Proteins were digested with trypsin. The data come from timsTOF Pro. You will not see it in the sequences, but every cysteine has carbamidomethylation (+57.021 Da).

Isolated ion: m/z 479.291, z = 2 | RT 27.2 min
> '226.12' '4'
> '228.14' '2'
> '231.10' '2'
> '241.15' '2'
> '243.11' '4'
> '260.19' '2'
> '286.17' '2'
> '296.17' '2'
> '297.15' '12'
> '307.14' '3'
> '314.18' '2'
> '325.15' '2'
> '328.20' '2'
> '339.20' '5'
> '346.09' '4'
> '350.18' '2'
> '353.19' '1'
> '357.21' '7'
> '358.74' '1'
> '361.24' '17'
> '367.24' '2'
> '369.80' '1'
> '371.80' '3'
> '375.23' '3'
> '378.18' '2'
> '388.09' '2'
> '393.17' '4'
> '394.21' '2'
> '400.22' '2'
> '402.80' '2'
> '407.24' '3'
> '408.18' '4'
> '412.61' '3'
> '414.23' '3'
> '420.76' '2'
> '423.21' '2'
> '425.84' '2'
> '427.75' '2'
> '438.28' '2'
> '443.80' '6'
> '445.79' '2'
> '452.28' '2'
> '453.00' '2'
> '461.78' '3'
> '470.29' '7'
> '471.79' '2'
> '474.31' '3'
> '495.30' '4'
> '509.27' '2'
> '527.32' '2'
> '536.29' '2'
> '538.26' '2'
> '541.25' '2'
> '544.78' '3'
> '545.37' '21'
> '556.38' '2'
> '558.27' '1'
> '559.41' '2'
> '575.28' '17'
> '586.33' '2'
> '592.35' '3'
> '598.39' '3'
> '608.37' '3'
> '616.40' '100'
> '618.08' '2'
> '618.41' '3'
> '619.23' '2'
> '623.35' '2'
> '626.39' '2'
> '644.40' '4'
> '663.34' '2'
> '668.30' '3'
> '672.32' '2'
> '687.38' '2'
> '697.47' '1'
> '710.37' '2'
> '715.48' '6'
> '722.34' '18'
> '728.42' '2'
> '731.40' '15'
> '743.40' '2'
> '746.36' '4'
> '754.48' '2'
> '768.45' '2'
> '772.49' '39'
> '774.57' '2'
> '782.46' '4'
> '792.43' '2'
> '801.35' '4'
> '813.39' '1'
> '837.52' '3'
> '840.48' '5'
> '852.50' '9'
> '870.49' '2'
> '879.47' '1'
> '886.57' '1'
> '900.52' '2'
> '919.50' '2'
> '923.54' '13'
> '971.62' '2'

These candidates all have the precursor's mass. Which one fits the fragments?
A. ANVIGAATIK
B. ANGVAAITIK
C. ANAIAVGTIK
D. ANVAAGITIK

Pick B, ANGVAAITIK.

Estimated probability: 99%
Fragment ions:
243.11	b3
260.19	y2
286.17	int AIT
325.15	b4-NH3
357.21	int AAIT
361.24	y3
470.29	p-H2O++
545.37	y5
598.39	y6-H2O
616.40	y6
697.47	y7-H2O
715.48	y7
754.48	y8-H2O
772.49	y8